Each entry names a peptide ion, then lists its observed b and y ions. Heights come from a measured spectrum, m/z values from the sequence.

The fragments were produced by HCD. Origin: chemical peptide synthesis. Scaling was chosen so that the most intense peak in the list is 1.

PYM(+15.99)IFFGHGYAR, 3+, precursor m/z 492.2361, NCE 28
[607.792,1.00] "y10(2+)"
[466.241,0.83] "y4"
[689.324,0.80] "y11(2+)"
[477.733,0.55] "y8(2+)"
[534.275,0.43] "y9(2+)"
[807.390,0.42] "y7"
[261.123,0.42] "b2"
[660.321,0.37] "y6"
[302.154,0.37] "y5(2+)"
[954.458,0.31] "y8"
[404.198,0.21] "y7(2+)"
[603.300,0.21] "y5"
[330.664,0.19] "y6(2+)"
[521.243,0.14] "b4"
[668.311,0.13] "b5"
[1067.542,0.12] "y9"
[505.234,0.12] "b8(2+)"
[409.219,0.11] "y3"
[175.119,0.07] "y1"
[872.401,0.06] "b7"
[246.156,0.05] "y2"
[533.744,0.05] "b9(2+)"

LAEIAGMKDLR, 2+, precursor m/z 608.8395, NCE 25
[288.203,1.00] "y2"
[929.476,0.77] "b9"
[790.424,0.42] "y7"
[719.387,0.36] "y6"
[516.779,0.34] "y9(2+)"
[314.171,0.28] "b3"
[552.298,0.16] "y10(2+)"
[452.258,0.16] "y8(2+)"
[185.128,0.15] "b2"
[1032.551,0.12] "y9"
[903.508,0.11] "y8"
[175.119,0.10] "y1"
[427.255,0.06] "b4"

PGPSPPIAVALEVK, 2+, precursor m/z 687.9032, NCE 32
[518.824,1.00] "y10(2+)"
[1036.640,0.51] "y10"
[339.166,0.24] "b4"
[939.587,0.20] "y9"
[155.081,0.16] "b2"
[246.181,0.14] "y2"
[147.113,0.12] "y1"
[1123.672,0.08] "y11"
[610.866,0.08] "y12(2+)"
[1277.746,0.08] "y13"
[559.345,0.07] "y5"
[729.451,0.07] "y7"
[436.219,0.06] "b5"
[887.499,0.06] "b10"
[646.356,0.06] "b7"
[470.297,0.05] "y9(2+)"
[1129.625,0.05] "b12"
[658.413,0.04] "y6"
[816.461,0.04] "b9"
[639.377,0.04] "y13(2+)"
[717.393,0.04] "b8"
[488.308,0.03] "y4"
[252.134,0.03] "b3"
[375.224,0.03] "y3"
[1220.725,0.02] "y12"
[1228.694,0.02] "b13"
[842.535,0.02] "y8"

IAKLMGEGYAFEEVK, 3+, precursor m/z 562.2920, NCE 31
[786.392,1.00] "y14(2+)"
[722.372,0.77] "y6"
[651.335,0.59] "y5"
[147.113,0.51] "y1"
[504.266,0.26] "y4"
[743.412,0.23] "b7"
[800.433,0.21] "b8"
[942.457,0.18] "y8"
[246.181,0.18] "y2"
[750.874,0.12] "y13(2+)"
[375.224,0.11] "y3"
[326.171,0.11] "y5(2+)"
[185.128,0.09] "b2"
[885.435,0.06] "y7"
[1259.561,0.05] "y11"
[313.223,0.04] "b3"
[963.497,0.04] "b9"
[1372.645,0.04] "y12"
[1128.521,0.04] "y10"
[426.307,0.03] "b4"

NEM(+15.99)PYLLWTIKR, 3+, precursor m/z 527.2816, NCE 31
[595.358,1.00] "y9(2+)"
[703.425,0.48] "y5"
[517.346,0.36] "y4"
[816.509,0.31] "y6"
[668.876,0.23] "y10(2+)"
[244.093,0.22] "b2"
[929.593,0.21] "y7"
[391.128,0.16] "b3"
[546.832,0.13] "y8(2+)"
[175.119,0.12] "y1"
[352.216,0.09] "y5(2+)"
[416.298,0.09] "y3"
[465.300,0.08] "y7(2+)"
[1092.656,0.07] "y8"
[408.758,0.07] "y6(2+)"
[303.214,0.07] "y2"
[1189.709,0.05] "y9"
[259.176,0.05] "y4(2+)"
[764.328,0.05] "b6"
[651.244,0.04] "b5"
[877.412,0.02] "b7"
[733.397,0.02] "y11(2+)"
[208.653,0.01] "y3(2+)"
[488.181,0.01] "b4"

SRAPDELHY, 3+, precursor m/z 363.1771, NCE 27
[319.140,1.00] "y2"
[315.178,0.92] "b3"
[182.081,0.47] "y1"
[527.257,0.29] "b5"
[244.140,0.23] "b2"
[561.267,0.20] "y4"
[676.294,0.19] "y5"
[432.224,0.19] "y3"
[387.177,0.07] "y6(2+)"
[264.132,0.04] "b5(2+)"
[206.619,0.03] "b4(2+)"